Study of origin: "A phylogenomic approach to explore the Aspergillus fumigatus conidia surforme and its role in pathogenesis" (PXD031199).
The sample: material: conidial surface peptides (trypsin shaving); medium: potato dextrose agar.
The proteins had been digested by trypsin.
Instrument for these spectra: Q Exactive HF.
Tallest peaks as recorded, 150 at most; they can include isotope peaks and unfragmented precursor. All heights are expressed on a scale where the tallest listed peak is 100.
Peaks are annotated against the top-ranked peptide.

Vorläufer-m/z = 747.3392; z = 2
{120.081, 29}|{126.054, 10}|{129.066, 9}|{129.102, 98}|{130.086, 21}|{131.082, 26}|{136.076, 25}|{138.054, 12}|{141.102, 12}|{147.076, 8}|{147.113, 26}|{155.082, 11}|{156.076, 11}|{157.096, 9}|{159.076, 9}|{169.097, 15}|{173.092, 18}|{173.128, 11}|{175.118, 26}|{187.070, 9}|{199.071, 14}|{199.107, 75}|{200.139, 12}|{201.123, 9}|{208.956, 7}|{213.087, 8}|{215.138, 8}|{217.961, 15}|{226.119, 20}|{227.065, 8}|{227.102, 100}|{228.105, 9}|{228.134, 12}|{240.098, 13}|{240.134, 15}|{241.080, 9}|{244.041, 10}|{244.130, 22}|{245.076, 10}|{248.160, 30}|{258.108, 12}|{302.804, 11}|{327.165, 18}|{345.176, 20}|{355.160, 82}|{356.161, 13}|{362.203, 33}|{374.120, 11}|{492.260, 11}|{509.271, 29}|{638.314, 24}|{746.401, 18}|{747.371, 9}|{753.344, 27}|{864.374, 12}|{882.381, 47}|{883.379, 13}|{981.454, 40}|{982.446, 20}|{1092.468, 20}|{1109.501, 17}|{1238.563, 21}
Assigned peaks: 147.113: y_1 | 248.160: y_2 | 362.203: y_3 | 509.271: y_4 | 638.314: y_5 | 753.344: y_6 | 882.381: y_7 | 981.454: y_8 | 1109.501: y_9 | 1238.563: y_10 | 159.076: b_2 | 129.102: y_1-H2O | 130.086: y_1-NH3 | 345.176: y_3-NH3 | 864.374: y_7-H2O | 131.082: a_2 | 228.134: a_3 | 355.160: internal PEQ | 374.120: internal EDE | 120.081: immonium F | 356.161: internal PEQ isotope | 883.379: y_7 isotope
Best candidate: SAPEQVEDEFNTK
Assignment confidence: 0.99
Close rivals: n/a
PTMs: none; Elemental formula: C63H96N16O26; Theoretical neutral mass: 1492.6682 Da; Bonds covered: 11 of 12